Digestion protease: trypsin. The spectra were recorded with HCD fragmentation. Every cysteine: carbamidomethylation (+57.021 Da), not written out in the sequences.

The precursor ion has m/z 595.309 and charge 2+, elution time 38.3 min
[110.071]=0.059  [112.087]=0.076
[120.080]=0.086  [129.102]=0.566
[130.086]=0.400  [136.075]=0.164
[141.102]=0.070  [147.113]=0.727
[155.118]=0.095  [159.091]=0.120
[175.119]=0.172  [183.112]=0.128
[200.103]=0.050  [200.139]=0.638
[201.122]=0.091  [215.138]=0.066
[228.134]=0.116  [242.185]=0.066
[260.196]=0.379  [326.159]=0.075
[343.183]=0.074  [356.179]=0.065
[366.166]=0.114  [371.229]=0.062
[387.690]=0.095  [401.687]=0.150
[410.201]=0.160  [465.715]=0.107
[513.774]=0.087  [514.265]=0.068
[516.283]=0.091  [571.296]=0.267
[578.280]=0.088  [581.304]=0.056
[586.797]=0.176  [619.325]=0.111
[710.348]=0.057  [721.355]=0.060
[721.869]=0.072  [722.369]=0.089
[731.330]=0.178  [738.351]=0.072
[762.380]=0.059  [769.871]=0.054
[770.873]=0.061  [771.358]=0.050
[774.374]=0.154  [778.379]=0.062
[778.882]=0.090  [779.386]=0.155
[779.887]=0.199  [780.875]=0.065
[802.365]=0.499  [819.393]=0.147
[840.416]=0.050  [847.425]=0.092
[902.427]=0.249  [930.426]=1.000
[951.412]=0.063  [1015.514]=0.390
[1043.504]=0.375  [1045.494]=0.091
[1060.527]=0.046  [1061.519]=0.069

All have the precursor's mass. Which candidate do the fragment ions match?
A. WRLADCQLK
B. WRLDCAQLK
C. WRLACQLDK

B fits best.

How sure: 0.99
What each peak is:
- y1, 147.11
- y2, 260.20
- y5, 619.33
- y7, 847.43
- b2, 343.18
- b4, 571.30
- b5, 731.33
- b5 2+, 366.17
- b6, 802.37
- b6 2+, 401.69
- b7, 930.43
- b7 2+, 465.72
- b8, 1043.50
- y1-H2O, 129.10
- y1-NH3, 130.09
- y2-H2O, 242.19
- y3-NH3, 371.23
- b2-NH3, 326.16
- a6, 774.37
- a7, 902.43
- a8, 1015.51
- prec-NH3 2+, 586.80
- int AQ, 200.10
- R-NH3 immonium, 112.09
- W immonium, 159.09